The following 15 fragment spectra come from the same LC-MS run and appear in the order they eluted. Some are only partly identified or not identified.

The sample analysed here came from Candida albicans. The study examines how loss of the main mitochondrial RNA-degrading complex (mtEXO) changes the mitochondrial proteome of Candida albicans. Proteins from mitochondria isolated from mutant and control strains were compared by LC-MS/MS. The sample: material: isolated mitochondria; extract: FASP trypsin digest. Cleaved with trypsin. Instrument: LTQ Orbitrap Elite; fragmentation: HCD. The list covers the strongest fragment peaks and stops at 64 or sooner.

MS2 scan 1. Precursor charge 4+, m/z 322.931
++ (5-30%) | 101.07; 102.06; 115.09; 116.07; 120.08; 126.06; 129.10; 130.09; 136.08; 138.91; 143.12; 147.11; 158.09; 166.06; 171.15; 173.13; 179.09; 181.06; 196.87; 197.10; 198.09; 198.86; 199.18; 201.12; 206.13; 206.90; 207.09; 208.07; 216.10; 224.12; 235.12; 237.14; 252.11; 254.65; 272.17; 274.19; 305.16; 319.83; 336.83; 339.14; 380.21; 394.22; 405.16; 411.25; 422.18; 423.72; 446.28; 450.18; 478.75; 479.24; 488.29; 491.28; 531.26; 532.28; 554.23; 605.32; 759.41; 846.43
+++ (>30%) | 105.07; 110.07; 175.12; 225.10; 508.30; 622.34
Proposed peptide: LLSQSHNPHVR at M+1, 0.99
Assignments: 101.07 imm Q, 110.07 imm H, 158.09 y1-NH3, 173.13 LS-CO internal, 175.12 y1, 197.10 SH-CO internal, 198.09 SQ-H2O internal, 199.18 a2, 201.12 LS internal, 206.13 y3++, 207.09 SH-H2O internal, 216.10 SQ internal, 224.12 HN-CO internal, 225.10 SH internal, 235.12 PH internal, 237.14 HV internal, 252.11 HN internal, 254.65 y4++, 274.19 y2, 339.14 SHN internal, 380.21 y6++, 394.22 y3-NH3, 411.25 y3, 423.72 y7++, 478.75 y8-H2O++, 479.24 y8-NH3++, 491.28 y4-NH3, 508.30 y4, 531.26 y9++, 605.32 y5-NH3, 622.34 y5, 759.41 y6, 846.43 y7

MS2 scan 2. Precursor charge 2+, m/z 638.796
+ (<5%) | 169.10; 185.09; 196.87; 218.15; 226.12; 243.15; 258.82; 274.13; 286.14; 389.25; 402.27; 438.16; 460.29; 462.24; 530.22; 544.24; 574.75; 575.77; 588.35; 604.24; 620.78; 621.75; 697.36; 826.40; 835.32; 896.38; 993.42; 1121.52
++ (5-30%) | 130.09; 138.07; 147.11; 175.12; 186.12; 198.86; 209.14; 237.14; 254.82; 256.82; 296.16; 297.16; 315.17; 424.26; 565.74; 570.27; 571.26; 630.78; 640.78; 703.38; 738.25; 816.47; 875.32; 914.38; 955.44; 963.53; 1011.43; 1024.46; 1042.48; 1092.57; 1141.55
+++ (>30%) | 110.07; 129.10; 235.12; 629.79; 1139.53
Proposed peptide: HPSEESADIAAK + a sodium ion in place of a proton (+21.982 Da) (site open), 0.90
Assignments: 110.07 imm H, 129.10 y1-H2O, 130.09 y1-NH3, 147.11 y1, 185.09 PS internal, 218.15 y2, 235.12 b2, 402.27 y4, 438.16 b8++, 530.22 b10++, 565.74 b11++, 570.27 y11++, 629.79 precursor-H2O++, 697.36 y7, 826.40 y8, 875.32 b8, 955.44 y9, 1024.46 y10-H2O, 1042.48 y10, 1121.52 y11-H2O, 1139.53 y11

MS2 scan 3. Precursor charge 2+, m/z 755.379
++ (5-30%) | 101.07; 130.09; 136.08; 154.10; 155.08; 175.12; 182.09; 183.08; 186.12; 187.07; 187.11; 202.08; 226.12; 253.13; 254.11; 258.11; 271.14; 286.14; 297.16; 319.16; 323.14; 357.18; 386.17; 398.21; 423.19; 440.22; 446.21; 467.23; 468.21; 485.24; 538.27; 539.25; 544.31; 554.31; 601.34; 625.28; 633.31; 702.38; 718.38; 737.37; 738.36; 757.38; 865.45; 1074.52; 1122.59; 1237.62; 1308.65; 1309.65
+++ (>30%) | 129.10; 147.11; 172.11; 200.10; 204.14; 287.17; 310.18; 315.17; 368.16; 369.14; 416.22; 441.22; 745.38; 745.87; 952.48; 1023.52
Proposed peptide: QAADVASYTGKPDGK at M+2, 0.99
Assignments: 101.07 a1, 129.10 y1-H2O, 130.09 y1-NH3, 136.08 imm Y, 147.11 y1, 172.11 a2, 182.09 b2-H2O, 183.08 b2-NH3, 186.12 y2-H2O, 187.07 AD internal, 187.11 y2-NH3, 200.10 b2, 204.14 y2, 253.13 b3-H2O, 254.11 b3-NH3, 258.11 AAD internal, 271.14 b3, 286.14 ADV internal, 287.17 TGK internal, 319.16 y3, 357.18 AADV internal, 368.16 b4-H2O, 369.14 b4-NH3, 386.17 b4, 398.21 y4-H2O, 416.22 y4, 423.19 ASYT internal, 467.23 b5-H2O, 468.21 b5-NH3, 485.24 b5, 538.27 b6-H2O, 539.25 b6-NH3, 544.31 y5, 601.34 y6, 702.38 y7, 745.38 precursor-H2O++, 745.87 precursor-NH3++, 865.45 y8, 952.48 y9, 1023.52 y10, 1074.52 b11-H2O, 1122.59 y11, 1237.62 y12, 1308.65 y13, 1309.65 y13 isotope

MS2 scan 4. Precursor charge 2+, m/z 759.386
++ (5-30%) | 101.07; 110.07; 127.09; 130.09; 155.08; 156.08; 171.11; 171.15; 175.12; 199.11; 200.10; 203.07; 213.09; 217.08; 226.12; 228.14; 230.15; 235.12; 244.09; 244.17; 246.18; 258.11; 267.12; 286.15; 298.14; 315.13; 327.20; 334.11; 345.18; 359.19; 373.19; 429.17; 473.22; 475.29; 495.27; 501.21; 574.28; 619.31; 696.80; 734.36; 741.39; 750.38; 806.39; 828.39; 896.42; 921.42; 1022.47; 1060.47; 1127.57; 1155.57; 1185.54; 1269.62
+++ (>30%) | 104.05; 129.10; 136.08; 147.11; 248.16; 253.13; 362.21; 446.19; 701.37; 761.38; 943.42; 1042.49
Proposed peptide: DTRPQTEDVLNTK at M+1, 0.99
Assignments: 101.07 imm Q, 129.10 y1-H2O, 130.09 y1-NH3, 147.11 y1, 217.08 b2, 230.15 y2-H2O, 248.16 y2, 327.20 VLN internal, 345.18 y3-NH3, 362.21 y3, 373.19 b3, 475.29 y4, 701.37 y12++, 750.38 precursor-NH3++, 828.39 b7, 943.42 b8, 1042.49 b9, 1127.57 y10-NH3, 1155.57 b10, 1269.62 b11

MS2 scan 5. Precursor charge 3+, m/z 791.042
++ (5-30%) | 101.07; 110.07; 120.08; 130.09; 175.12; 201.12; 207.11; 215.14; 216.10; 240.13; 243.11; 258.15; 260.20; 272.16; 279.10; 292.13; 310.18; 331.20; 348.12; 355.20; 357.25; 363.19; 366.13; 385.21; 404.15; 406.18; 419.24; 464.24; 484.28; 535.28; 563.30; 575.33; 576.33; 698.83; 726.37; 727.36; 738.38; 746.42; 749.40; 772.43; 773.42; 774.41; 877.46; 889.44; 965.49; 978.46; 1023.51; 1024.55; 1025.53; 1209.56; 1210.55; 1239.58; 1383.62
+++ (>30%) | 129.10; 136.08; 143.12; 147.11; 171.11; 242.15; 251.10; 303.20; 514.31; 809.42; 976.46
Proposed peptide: GIAYQQDAAGSVSSGYDADPNRK at M+1, 0.75; or something else, 0.25
Assignments: 101.07 imm Q, 129.10 y1-H2O, 130.09 y1-NH3, 136.08 imm Y, 143.12 a2, 147.11 y1, 171.11 b2, 216.10 AGS internal, 242.15 b3, 514.31 y4, 978.46 y8, 1209.56 y11

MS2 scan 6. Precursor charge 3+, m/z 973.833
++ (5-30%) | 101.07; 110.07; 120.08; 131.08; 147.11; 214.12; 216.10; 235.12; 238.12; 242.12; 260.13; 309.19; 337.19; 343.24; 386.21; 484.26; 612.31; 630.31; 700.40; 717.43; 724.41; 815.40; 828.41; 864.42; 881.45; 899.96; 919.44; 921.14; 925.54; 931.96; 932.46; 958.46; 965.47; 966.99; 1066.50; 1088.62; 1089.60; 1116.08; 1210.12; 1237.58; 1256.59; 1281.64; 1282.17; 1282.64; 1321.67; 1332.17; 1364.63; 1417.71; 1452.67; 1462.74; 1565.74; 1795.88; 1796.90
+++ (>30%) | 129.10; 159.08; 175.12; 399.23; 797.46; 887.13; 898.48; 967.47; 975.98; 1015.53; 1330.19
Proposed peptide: SATPGSSTSIPHPHVTSADYKPPVTIDR at M+1, 0.90
Assignments: 110.07 imm H, 131.08 a2, 159.08 b2, 175.12 y1, 235.12 PH internal, 242.12 b3-H2O, 260.13 b3, 386.21 y3-NH3, 399.23 y7++, 700.40 y6, 797.46 y7, 887.13 y25+++, 898.48 y16++, 925.54 y8, 966.99 y17++, 1015.53 y18++, 1088.62 y9, 1281.64 y24++, 1321.67 y25-NH3++, 1330.19 y25++, 1462.74 y13

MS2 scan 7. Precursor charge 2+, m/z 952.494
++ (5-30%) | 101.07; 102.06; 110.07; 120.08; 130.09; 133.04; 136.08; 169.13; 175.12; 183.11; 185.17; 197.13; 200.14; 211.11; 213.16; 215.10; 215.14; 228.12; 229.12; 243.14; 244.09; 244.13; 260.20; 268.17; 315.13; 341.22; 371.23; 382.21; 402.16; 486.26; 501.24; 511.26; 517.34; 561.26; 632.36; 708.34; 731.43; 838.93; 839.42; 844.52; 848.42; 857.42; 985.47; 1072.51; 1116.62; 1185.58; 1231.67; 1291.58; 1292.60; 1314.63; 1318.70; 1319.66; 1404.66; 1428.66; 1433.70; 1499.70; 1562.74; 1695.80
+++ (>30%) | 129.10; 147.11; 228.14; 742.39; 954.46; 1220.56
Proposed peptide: INLEDSDGNTIVDKEIK at M+1, 0.99
Assignments: 102.06 imm E, 129.10 y1-H2O, 130.09 y1-NH3, 147.11 y1, 200.14 a2, 211.11 b2-NH3, 228.14 b2, 260.20 y2, 341.22 b3, 371.23 y3-H2O, 486.26 DKEI internal, 517.34 y4, 632.36 y5, 731.43 y6, 844.52 y7, 1116.62 y10, 1231.67 y11, 1318.70 y12, 1433.70 y13, 1562.74 y14

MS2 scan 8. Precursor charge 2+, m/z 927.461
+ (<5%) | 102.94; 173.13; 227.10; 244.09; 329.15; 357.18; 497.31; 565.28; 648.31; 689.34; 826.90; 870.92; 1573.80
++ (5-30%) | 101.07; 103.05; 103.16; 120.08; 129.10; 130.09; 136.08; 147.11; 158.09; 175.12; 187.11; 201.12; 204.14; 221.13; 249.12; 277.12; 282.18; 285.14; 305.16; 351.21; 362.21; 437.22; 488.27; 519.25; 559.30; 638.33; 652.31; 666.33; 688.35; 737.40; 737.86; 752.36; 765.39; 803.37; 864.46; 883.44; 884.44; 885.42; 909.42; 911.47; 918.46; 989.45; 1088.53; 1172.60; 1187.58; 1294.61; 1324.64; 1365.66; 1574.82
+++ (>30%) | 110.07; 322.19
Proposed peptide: ISVNDHVVWDEAHFGK at M+1, 0.99
Assignments: 110.07 imm H, 120.08 imm F, 129.10 y1-H2O, 130.09 y1-NH3, 147.11 y1, 173.13 a2, 187.11 y2-NH3, 201.12 b2, 204.14 y2, 282.18 b3-H2O, 285.14 HF internal, 329.15 VND internal, 351.21 y3, 488.27 y4, 559.30 y5, 638.33 a6, 648.31 b6-H2O, 666.33 b6, 688.35 y6, 737.40 a7, 765.39 b7, 803.37 y7, 826.90 y14++, 864.46 b8, 918.46 precursor-NH3++, 989.45 y8, 1088.53 y9, 1187.58 y10, 1294.61 b11, 1324.64 y11, 1365.66 b12

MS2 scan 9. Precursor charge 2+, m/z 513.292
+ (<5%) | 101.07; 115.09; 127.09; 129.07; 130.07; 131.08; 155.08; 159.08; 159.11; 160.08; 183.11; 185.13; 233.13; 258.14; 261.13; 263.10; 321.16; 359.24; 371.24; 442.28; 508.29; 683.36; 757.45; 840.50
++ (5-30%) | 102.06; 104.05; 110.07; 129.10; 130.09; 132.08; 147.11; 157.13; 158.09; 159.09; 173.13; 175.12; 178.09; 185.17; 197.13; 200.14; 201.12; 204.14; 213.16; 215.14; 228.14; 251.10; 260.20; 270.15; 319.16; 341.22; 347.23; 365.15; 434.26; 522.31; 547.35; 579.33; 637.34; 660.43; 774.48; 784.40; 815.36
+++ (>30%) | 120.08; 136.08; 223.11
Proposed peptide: SYNLLSSIK at M+1, 0.99
Assignments: 129.10 y1-H2O, 130.09 y1-NH3, 136.08 imm Y, 147.11 y1, 223.11 a2, 251.10 b2, 260.20 y2, 341.22 NLL internal, 347.23 y3, 365.15 b3, 434.26 y4, 547.35 y5, 660.43 y6, 757.45 y7-NH3, 774.48 y7

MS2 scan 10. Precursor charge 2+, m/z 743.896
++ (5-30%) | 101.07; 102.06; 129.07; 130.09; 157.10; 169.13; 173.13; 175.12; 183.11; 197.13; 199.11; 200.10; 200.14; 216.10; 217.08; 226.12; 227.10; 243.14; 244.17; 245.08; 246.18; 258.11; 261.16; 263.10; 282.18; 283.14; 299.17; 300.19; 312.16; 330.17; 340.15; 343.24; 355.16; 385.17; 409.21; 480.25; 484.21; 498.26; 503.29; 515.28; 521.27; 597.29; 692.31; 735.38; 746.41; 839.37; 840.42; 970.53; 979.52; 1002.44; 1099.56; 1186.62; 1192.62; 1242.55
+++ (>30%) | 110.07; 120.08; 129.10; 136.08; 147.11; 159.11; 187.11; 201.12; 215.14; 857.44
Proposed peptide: SVLSEIPEQELNK at M+1, 0.99
Assignments: 101.07 imm Q, 102.06 imm E, 129.10 y1-H2O, 130.09 y1-NH3, 147.11 y1, 159.11 a2, 187.11 b2, 261.16 y2, 282.18 b3-H2O, 300.19 b3, 312.16 LSE-H2O internal, 330.17 LSE internal, 355.16 PEQ internal, 484.21 PEQE internal, 498.26 b5-H2O, 503.29 y4, 597.29 PEQEL internal, 840.42 y7-NH3, 857.44 y7, 970.53 y8

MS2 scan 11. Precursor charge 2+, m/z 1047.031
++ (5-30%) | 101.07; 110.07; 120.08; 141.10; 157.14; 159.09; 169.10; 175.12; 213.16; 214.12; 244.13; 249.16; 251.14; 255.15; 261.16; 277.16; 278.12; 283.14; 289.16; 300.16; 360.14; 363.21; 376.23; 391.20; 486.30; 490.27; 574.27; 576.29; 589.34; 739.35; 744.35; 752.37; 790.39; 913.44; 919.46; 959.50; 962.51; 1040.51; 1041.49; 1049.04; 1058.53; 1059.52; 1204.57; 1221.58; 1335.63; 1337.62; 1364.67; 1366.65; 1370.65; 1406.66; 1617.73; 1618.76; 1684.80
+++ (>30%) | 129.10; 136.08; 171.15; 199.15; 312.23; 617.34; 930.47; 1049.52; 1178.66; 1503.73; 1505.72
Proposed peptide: VVLYNPANYQPTDQSLGGR at M+1, 0.95
Assignments: 101.07 imm Q, 136.08 imm Y, 141.10 PA-CO internal, 169.10 PA internal, 171.15 a2, 175.12 y1, 199.15 b2, 213.16 VL internal, 249.16 LY-CO internal, 277.16 LY internal, 278.12 YN internal, 283.14 NPA internal, 289.16 y3, 312.23 b3, 376.23 VLY internal, 391.20 LYN internal, 490.27 VLYN internal, 589.34 b5, 617.34 y6, 752.37 y14++, 913.44 y9-NH3, 930.47 y9, 1040.51 y10-H2O, 1041.49 y10-NH3, 1058.53 y10, 1204.57 y11-NH3, 1221.58 y11, 1335.63 y12, 1406.66 y13, 1503.73 y14

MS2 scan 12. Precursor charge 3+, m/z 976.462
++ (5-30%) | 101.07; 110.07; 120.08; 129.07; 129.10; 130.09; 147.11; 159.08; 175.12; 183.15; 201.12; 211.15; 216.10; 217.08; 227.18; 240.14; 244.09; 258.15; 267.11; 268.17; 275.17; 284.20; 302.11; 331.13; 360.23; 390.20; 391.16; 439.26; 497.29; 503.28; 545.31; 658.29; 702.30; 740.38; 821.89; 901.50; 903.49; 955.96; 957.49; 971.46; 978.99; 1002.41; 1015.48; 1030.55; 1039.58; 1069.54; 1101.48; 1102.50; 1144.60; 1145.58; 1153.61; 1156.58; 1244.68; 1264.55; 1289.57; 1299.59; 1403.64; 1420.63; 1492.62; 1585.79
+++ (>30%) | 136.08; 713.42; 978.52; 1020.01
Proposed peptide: TNDIYEHEVYSSASSVNESTPLLDQK at M+1, 0.90; or TNDIYEHEVYSSASSVN(+0.98)ESTPLLDQK, 0.10
Either deamidation, or the instrument picked a heavier isotope.
Assignments for the leading candidate: 101.07 imm Q, 110.07 imm H, 129.10 y1-H2O, 130.09 y1-NH3, 136.08 imm Y, 147.11 y1, 216.10 b2, 258.15 y2-NH3, 275.17 y2, 331.13 b3, 390.20 y3, 439.26 PLLD internal, 503.28 y4, 713.42 y6, 901.50 y8, 1002.41 b8, 1030.55 y9, 1101.48 b9, 1144.60 y10, 1264.55 b10, 1492.62 b13-NH3

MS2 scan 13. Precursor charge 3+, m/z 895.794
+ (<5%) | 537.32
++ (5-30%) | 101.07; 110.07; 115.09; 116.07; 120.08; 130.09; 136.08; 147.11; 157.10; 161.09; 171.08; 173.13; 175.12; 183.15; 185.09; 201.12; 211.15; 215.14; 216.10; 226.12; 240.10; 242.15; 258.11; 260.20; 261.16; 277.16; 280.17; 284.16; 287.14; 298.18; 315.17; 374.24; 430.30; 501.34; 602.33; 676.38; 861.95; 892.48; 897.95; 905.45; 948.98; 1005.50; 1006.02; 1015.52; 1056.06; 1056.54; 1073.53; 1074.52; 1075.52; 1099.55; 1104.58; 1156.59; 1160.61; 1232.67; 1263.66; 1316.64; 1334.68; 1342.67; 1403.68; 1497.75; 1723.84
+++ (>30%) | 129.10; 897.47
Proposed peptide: STSPLSTLSSPQYANEKDFEAGLLK at M+2, 0.99
Assignments: 101.07 imm Q, 120.08 imm F, 129.10 y1-H2O, 130.09 y1-NH3, 136.08 imm Y, 147.11 y1, 161.09 a2, 171.08 b2-H2O, 242.15 AGL internal, 258.11 b3-H2O, 260.20 y2, 280.17 SPL-H2O internal, 298.18 SPL internal, 430.30 y4, 501.34 y5, 861.95 y15++, 892.48 y8, 905.45 y16++, 948.98 y17++, 1005.50 y18++, 1056.06 y19++, 1099.55 y20++, 1263.66 y11, 1334.68 y12, 1403.68 b14-NH3, 1497.75 y13

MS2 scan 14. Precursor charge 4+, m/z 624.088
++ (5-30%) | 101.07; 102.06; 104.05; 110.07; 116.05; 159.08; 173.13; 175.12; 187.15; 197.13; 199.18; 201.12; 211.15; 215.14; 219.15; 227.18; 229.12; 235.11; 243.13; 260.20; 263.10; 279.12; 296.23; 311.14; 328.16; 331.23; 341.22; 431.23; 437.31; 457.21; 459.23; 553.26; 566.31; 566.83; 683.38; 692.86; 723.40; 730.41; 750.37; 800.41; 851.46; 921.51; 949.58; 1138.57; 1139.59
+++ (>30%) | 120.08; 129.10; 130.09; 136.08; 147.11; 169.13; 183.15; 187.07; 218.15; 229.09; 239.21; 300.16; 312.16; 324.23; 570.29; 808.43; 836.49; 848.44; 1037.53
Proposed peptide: NNVELILPVDFVTADKFDKDAK at M+2, 0.99
Assignments: 102.06 imm E, 120.08 imm F, 129.10 y1-H2O, 130.09 y1-NH3, 147.11 y1, 201.12 y2-NH3, 218.15 y2, 229.09 b2, 311.14 b3-NH3, 312.16 PVD internal, 324.23 ILP internal, 328.16 b3, 437.31 LILP internal, 457.21 b4, 459.23 PVDF internal, 553.26 b5-NH3, 570.29 b5, 683.38 b6, 692.86 y12++, 750.37 y13++, 848.44 y15++, 851.46 y7, 1037.53 y9, 1138.57 y10

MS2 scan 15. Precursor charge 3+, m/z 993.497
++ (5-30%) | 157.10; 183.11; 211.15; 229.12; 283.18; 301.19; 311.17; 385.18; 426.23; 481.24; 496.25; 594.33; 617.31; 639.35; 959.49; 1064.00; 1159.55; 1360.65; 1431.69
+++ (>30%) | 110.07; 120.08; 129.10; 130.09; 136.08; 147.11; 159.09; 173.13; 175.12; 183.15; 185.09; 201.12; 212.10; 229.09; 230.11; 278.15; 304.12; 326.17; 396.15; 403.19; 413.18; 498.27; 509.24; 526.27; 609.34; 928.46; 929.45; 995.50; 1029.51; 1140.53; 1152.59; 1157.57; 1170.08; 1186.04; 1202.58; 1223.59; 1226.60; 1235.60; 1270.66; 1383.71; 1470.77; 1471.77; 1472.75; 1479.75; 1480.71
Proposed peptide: SPNNIIPIDTYFLEHPEENYLTVMK at M+1, 0.90
Assignments: 110.07 imm H, 120.08 imm F, 129.10 y1-H2O, 130.09 y1-NH3, 136.08 imm Y, 147.11 y1, 157.10 a2, 185.09 b2, 278.15 y2, 326.17 PID internal, 396.15 b4-NH3, 413.18 b4, 498.27 a5, 509.24 b5-NH3, 526.27 b5, 639.35 b6, 1170.08 y19++, 1223.59 y10, 1226.60 y20++, 1360.65 y11, 1470.77 b13-H2O, 1471.77 b13-NH3